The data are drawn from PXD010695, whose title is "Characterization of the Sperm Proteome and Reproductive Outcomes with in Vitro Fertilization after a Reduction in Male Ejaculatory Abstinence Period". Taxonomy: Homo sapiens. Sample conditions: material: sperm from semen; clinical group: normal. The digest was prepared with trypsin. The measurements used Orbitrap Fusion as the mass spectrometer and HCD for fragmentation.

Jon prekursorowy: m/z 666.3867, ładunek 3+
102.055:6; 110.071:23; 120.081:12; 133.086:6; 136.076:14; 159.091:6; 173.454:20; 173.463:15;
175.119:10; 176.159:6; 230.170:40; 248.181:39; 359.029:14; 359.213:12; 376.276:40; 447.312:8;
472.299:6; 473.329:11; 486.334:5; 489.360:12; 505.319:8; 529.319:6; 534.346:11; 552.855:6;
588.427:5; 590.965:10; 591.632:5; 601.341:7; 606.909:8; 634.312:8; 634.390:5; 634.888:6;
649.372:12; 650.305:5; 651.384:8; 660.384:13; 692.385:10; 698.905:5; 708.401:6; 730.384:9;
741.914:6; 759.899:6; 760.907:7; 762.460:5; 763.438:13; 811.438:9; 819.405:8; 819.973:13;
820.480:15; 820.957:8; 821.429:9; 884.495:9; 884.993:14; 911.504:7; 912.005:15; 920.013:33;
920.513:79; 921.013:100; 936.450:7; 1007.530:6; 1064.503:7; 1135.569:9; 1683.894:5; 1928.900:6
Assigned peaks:
y(1)	376.276
y(2)	505.319
y(5)(2+)	552.855
y(6)(2+)	634.390
y(7)(2+)	698.905
y(8)(2+)	763.438
y(9)(2+)	819.973
b(1)	359.213
b(2)	472.299
b(3)	601.341
b(4)	730.384
b(7)	1135.569
b(9)(2+)	811.438
precursor-H2O(3+)	660.384
imm. E	102.055
imm. Y	136.076
intact tag	230.170
y(6)(2+) isotope	634.888
y(9)(2+) isotope	820.480
Top candidate: (tmt)-ELEEYLEK(tmt)EK(tmt), 0.99
Mods: a TMT 6/10/11-plex tag on the N-terminus, a TMT 6/10/11-plex tag on K8 and a TMT 6/10/11-plex tag on K10 | Calculated monoisotopic mass: 1996.1337 Da | Precursor mass error: +2.3 ppm | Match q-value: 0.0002 | Neutral mass: 1996.138 Da | Order not fixed by the main ion series: L6-E7